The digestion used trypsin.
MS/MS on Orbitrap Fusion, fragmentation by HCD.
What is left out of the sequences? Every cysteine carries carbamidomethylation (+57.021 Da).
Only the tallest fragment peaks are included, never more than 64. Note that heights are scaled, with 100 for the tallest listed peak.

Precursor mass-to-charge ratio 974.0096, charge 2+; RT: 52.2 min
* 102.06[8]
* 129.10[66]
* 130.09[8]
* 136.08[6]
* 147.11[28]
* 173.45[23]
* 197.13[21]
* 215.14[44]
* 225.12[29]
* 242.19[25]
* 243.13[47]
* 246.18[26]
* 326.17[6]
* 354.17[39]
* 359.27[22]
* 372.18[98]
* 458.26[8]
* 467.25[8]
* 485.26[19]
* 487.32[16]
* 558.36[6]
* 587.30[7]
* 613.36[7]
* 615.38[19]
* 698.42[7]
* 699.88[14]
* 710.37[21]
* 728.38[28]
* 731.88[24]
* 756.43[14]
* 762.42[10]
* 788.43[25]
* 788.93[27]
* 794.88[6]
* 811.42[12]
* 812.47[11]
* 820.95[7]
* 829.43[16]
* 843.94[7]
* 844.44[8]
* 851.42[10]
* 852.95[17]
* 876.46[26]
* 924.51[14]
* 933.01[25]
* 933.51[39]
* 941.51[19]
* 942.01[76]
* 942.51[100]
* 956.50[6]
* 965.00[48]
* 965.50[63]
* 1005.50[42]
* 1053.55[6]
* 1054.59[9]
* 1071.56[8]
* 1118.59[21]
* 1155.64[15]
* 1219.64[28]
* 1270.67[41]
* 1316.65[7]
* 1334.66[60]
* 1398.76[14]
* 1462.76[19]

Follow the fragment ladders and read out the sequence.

Neutral precursor mass: 1946.005 Da, from m/z 974.0096 at charge 2+.

For the y series, read from the C-terminus and start from water plus a proton (19.018):
y1 147.11: +128.09 = K
y2 246.18: +99.07 = V
y3 359.27: +113.09 = L/I
y4 487.32: +128.05 = Q
y5 558.36: +71.04 = A
y6 615.38: +57.02 = G
y7 762.42: +147.04 = M(+15.99)
y8 876.46: +114.04 = N
y9 1005.50: +129.04 = E
y10 1118.59: +113.09 = L/I
y11 1219.64: +101.05 = T
y12 1334.66: +115.02 = D
y13 1462.76: +128.10 = K
The whole peptide (MH+) lies 484.25 above the last y ion, matching an open gap

b ladder, read from the N-terminal end, beginning with a proton (1.007):
b2 243.13: +242.12 = a mass that would fit E + L/I, or K + N
b3 372.18: +129.05 = E
b4 485.26: +113.08 = L/I
b5 613.36: +128.10 = K
b6 728.38: +115.02 = D
b7 829.43: +101.05 = T
b8 942.51: +113.08 = L/I
b9 1071.56: +129.05 = E

Combined: [242.12 Da]ELKDTLENM[Oxidation]GAQLVK. These steps give only the mass of each gap. L is written for L/I.

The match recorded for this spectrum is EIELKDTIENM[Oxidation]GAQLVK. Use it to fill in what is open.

The gap of 242.12 is EI, calculated 242.127.
Whole peptide: calculated 1946.003 Da, measured 1946.005.

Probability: 99%
Fragment matches:
y(1) 147.11
y(2) 246.18
y(3) 359.27
y(4) 487.32
y(5) 558.36
y(6) 615.38
y(7) 762.42
y(8) 876.46
y(9) 1005.50
y(10) 1118.59
y(11) 1219.64
y(12) 1334.66
y(13) 1462.76
y(13) 2+ 731.88
y(14) 2+ 788.43
y(15) 2+ 852.95
b(2) 243.13
b(3) 372.18
b(4) 485.26
b(5) 613.36
b(6) 728.38
b(7) 829.43
b(8) 942.51
b(9) 1071.56
b(14) 2+ 794.88
b(15) 2+ 851.42
y(1)-H2O 129.10
y(1)-NH3 130.09
y(7)-CH4SO 698.42
y(8)-CH4SO 812.47
y(9)-CH4SO 941.51
y(10)-CH4SO 1054.59
y(11)-CH4SO 1155.64
y(12)-CH4SO 1270.67
y(12)-H2O 1316.65
y(13)-CH4SO 1398.76
y(13)-CH4SO 2+ 699.88
y(14)-CH4SO 2+ 756.43
y(15)-CH4SO 2+ 820.95
y(15)-H2O 2+ 843.94
b(2)-H2O 225.12
b(3)-H2O 354.17
b(4)-H2O 467.25
b(6)-H2O 710.37
b(7)-H2O 811.42
b(8)-H2O 924.51
b(9)-H2O 1053.55
a(1) 102.06
a(2) 215.14
precursor-CH4SO 2+ 942.01
precursor-H2O 2+ 965.00
precursor-NH3 2+ 965.50
LK internal 242.19
LKDT internal 458.26
y(14) 2+ M+1 788.93
y(15)-H2O 2+ M+1 844.44